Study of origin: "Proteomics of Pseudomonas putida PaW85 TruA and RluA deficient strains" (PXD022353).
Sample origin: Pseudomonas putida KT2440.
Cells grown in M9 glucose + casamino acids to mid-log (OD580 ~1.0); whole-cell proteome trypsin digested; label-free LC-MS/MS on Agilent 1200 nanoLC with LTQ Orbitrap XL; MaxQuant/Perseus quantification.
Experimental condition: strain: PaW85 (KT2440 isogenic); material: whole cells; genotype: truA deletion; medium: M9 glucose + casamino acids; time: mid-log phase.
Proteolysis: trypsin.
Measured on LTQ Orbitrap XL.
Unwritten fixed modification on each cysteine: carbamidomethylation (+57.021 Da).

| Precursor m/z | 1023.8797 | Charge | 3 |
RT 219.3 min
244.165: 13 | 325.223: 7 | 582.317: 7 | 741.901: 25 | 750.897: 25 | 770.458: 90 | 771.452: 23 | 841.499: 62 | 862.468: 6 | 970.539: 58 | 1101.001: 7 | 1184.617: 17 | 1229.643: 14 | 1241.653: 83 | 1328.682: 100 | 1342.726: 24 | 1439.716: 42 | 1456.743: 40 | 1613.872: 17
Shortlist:
1) VGPVTQKLYNELTGIQSGDVEAPAGWIVK | 0.90
Mods: none
Calculated monoisotopic mass: 3068.6183 Da
Precursor error: -0.3 ppm
Backbone bonds with an ion: 11 of 28
From protein: Branched-chain-amino-acid aminotransferase (ilvE, Q88H54)
Position in protein: 309-337
Organism: Pseudomonas putida
Stretches of unproven order: V1-Q6, K7-E11, T13-G14, D19-V20, P23-K29
Peak assignments:
y7	770.458
y8	841.499
y9	970.539
y11	1184.617
y12	1241.653
y13	1328.682
y14	1456.743
b6	582.317
b11	1229.643
b12	1342.726
b14(2+)	750.897
b15	1613.872
y14-17	1439.716
b14-18(2+)	741.901
b16-18(2+)	862.468